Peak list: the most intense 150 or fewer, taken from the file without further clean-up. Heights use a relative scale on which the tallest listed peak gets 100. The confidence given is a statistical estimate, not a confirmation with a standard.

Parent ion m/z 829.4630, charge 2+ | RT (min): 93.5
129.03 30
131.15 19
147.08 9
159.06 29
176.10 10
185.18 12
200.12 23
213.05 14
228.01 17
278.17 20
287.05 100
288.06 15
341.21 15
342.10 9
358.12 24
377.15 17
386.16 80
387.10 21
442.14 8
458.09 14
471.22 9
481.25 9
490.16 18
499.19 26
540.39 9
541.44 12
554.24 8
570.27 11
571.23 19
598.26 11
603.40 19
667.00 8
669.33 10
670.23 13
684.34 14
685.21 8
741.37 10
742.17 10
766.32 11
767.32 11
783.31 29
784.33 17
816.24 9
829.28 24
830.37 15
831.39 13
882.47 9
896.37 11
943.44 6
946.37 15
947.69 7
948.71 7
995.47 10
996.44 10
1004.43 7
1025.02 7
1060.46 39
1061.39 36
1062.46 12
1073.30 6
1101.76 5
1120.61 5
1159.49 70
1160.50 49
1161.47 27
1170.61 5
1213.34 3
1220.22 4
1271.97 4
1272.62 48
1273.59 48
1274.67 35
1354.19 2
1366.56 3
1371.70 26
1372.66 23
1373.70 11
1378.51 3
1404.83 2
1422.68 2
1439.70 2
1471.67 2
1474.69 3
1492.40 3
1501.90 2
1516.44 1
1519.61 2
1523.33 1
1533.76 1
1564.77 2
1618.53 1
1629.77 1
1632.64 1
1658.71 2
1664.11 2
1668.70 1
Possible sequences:
  SAQVIVNDVELLVMK | 99%
Calculated mass: 1656.9120 Da | Error: -0.4 ppm | Matched intensity: 54% | Bonds covered: 11 of 14 | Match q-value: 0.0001 | Measured neutral mass: 1656.911 Da | Stretches of unproven order: S1-A2, D8-E10
Fragment assignments:
- y1, 147.08
- y2, 278.17
- y3, 377.15
- y4, 490.16
- y5, 603.40
- y8, 946.37
- y9, 1060.46
- y10, 1159.49
- y11, 1272.62
- y12, 1371.70
- b2, 159.06
- b3, 287.05
- b4, 386.16
- b5, 499.19
- b6, 598.26
- y1-H2O, 129.03
- y13-H2O++, 741.37
- b5-H2O, 481.25
- a4, 358.12
- a5, 471.22
- a6, 570.27
- a7, 684.34
- b4 isotope, 387.10
- y10 isotope, 1160.50
- y11 isotope, 1273.59
- y12 isotope, 1372.66

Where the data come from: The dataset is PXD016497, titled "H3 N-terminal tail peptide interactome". The sample originates from Xenopus laevis. Sample details: material: egg extract; extract: biotinylated H3.3 N-terminal tail peptide pull-down, streptavidin beads. The digestion used trypsin. Spectra were acquired by HCD fragmentation; the instrument was Orbitrap Fusion. Fragment m/z values are accurate only to about 0.5.